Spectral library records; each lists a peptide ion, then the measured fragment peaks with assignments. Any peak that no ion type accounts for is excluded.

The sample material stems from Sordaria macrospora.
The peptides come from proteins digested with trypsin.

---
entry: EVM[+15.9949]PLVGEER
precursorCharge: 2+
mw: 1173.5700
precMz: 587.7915
mass_to_charge: [84.045, 86.097, 102.055, 175.119, 183.149, 201.123, 211.107, 211.143, 229.118, 245.094, 247.111, 304.161, 310.212, 312.153, 358.142, 376.154, 400.219, 441.737, 455.195, 457.249, 464.730, 473.737, 490.225, 555.794, 568.276, 702.380, 799.430, 882.466, 946.466]
i: [3, 13, 3, 9, 8, 12, 4, 6, 9, 3, 1, 11, 3, 5, 37, 7, 8, 8, 5, 2, 2, 7, 31, 5, 3, 8, 100, 6, 6]
annotation: ["immonium E-H2O", "immonium L/I", "a1", "y1", "int. PL-CO", "a2", "b2-H2O", "int. PL", "b2", "int. M[+15.9949]P", "int. VM[+15.9949]", "y2", "int. PLV", "b3-CH4SO", "b3-H2O", "b3", "y7++", "y8-CH4SO++", "b4-H2O", "int. VM[+15.9949]PL", "y8-H2O++", "y8++", "y4", "precursor-CH4SO++", "b5-H2O", "y6", "y7", "y8-CH4SO", "y8"]
Assignment confidence: 0.99

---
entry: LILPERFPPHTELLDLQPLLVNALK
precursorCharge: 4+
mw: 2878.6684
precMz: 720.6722
mass_to_charge: [199.180, 201.124, 211.144, 227.175, 229.118, 242.150, 260.197, 285.156, 324.227, 340.258, 398.239, 445.275, 544.348, 608.375, 657.430, 706.897, 722.457, 770.500, 867.566, 869.517, 877.975, 978.596, 1200.677, 1430.762, 1543.861, 1656.940, 1771.965, 1885.030, 2013.091]
i: [13, 5, 5, 17, 1, 2, 2, 1, 7, 2, 1, 6, 11, 2, 24, 2, 1, 6, 100, 6, 3, 6, 3, 16, 19, 11, 87, 12, 13]
annotation: ["a2", "int. LD-CO", "int. LP", "b2", "int. LD", "int. LQ", "y2", "int. VNA", "int. ILP", "b3", "int. LVNA", "y4", "y5", "int. PLLVNA", "y6", "b12-H2O++", "b6", "y7", "y8", "b7", "b15-NH3++", "y9-NH3", "b10", "b12", "b13", "b14", "b15", "b16", "b17"]
Assignment confidence: 0.99

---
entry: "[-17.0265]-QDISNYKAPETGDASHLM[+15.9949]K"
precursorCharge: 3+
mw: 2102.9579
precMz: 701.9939
mass_to_charge: [294.147, 312.154, 340.150, 427.183, 488.232, 523.217, 544.289, 592.273, 601.284, 627.800, 631.323, 638.366, 704.281, 817.378, 874.411, 882.912, 885.404, 903.419, 975.457, 1052.487, 1104.491, 1129.512, 1137.545, 1183.533, 1201.556, 1272.582]
i: [16, 29, 21, 19, 12, 7, 7, 6, 17, 6, 12, 10, 31, 23, 38, 9, 26, 100, 34, 6, 8, 30, 20, 8, 36, 26]
annotation: ["y2", "a3", "b3", "b4", "y9++", "b5-H2O", "y4", "y11-H2O++", "y11++", "y12-H2O++", "y5", "y6-CH4SO", "b6", "y7", "y8", "y16++", "b8-H2O", "b8", "y9", "precursor++", "y10", "b10", "y11-CH4SO", "y11-H2O", "y11", "y12"]
Assignment confidence: 0.99